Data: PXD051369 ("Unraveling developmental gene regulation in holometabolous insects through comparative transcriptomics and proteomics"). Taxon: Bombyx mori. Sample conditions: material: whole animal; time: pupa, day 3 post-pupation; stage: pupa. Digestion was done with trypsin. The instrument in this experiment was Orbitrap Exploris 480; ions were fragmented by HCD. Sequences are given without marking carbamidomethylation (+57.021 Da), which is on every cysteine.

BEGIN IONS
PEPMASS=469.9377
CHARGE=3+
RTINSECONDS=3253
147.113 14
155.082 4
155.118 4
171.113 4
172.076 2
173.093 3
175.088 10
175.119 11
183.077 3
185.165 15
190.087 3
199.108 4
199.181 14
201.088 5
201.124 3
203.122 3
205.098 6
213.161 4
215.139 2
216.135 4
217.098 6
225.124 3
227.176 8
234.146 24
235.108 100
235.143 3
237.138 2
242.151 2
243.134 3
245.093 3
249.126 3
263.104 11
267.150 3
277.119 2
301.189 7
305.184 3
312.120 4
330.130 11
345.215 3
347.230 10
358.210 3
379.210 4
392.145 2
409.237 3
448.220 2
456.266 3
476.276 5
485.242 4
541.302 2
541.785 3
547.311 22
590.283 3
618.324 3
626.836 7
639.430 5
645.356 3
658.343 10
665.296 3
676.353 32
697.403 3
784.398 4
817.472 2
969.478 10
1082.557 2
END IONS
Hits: {"ILVIGQDQHVGTK": "probable, 90%"}
Modified residues: none; Precursor mass error: +2.2 ppm; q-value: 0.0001; From protein: N-acetyl-glucosamine-6-phosphate isomerase (692994, Q2F5I1); Residues: 58-70; Species: Bombyx mori; Measured neutral mass: 1406.791 Da; Residues the ladder does not order: G5-Q6, D7-V10, G11-T12
Peak identities: 147.113 [y_1], 199.181 [a_2], 227.176 [b_2], 305.184 [y_3], 448.220 [y_8-NH3^2], 485.242 [y_9^2], 541.785 [y_10^2], 784.398 [y_7], 969.478 [y_9], 1082.557 [y_10]